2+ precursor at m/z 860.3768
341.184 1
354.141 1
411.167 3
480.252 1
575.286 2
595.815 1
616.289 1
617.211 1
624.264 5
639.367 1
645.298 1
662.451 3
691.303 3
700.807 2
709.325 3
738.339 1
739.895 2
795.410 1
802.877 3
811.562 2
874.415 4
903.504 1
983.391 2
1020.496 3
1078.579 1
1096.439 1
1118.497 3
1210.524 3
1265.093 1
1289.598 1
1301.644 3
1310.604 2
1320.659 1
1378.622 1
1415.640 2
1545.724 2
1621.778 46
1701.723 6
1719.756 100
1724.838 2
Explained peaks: 411.17 y3 +S[+79.9663]PK | 624.26 y5 +NV | 874.42 y7 +HI | 1118.50 y9 +DE | 616.29 y10++ +L | 1545.72 y13 +EQG | 983.39 b9 | 1210.52 b11 +IN | 1020.50 y9-H3PO4 | 595.82 y11-H3PO4++ | 1378.62 b13-H3PO4 | 738.34 b14-H3PO4++ | 1719.76 parent
Top hit: SSEQGLDEHINVS[+79.9663]PK (prob. 0.90)
Modifications: phosphorylation on S13
Mass error: -7.1 ppm
Share of listed intensity explained: 58%
Organism: Homo sapiens
Measured neutral mass: 1718.739 Da
Stretches of unproven order: E3-G5, D7-E8, S13-K15

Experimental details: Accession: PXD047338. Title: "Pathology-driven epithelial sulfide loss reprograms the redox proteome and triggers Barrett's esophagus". Taxonomy: Homo sapiens. Recorded for this sample: material: esophageal biopsy. Digestion enzyme: trypsin. Data were collected on timsTOF Pro 2.